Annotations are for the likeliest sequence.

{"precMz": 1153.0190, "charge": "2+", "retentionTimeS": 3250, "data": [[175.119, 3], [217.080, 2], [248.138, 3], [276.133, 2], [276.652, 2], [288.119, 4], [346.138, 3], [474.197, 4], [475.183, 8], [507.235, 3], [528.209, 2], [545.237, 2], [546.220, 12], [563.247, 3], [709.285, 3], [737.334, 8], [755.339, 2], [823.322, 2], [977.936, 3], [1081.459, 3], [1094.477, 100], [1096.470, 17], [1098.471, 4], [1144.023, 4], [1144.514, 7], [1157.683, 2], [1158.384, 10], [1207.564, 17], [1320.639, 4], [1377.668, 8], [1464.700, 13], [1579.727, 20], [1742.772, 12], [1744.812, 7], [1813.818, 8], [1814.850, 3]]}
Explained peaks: y1 (175.119) | internal-SE (217.080) | a2 (248.138) | b2 (276.133) | internal-SEA (288.119) | b3-NH3 (346.138) | b4-H2O (474.197) | b4-NH3 (475.183) | y4 (507.235) | b5-H2O (545.237) | b5-NH3 (546.220) | b5 (563.247) | b6-NH3 (709.285) | y6 (737.334) | b7-H2O (823.322) | b10-NH3 (1081.459) | y9 (1094.477) | b10 (1098.471) | prec-H2O²⁺ (1144.023) | prec-NH3²⁺ (1144.514) | y10 (1207.564) | y11 (1320.639) | y12 (1377.668) | y13 (1464.700) | y14 (1579.727) | y15 (1742.772) | y16 (1813.818)
Interpretation: QFSEAYDSGLIPMEMVNSMR (99%)
PTMs: none; Molecular formula: C98H153N25O33S3; Theoretical neutral mass: 2304.0225 Da; Explained intensity: 84%; Cleavages seen: 12 of 19; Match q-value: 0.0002

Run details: Sample conditions: material: salivary glands (mature females); extract: soluble protein, trypsin digest. Digestion: trypsin. These spectra were measured on Q Exactive Plus.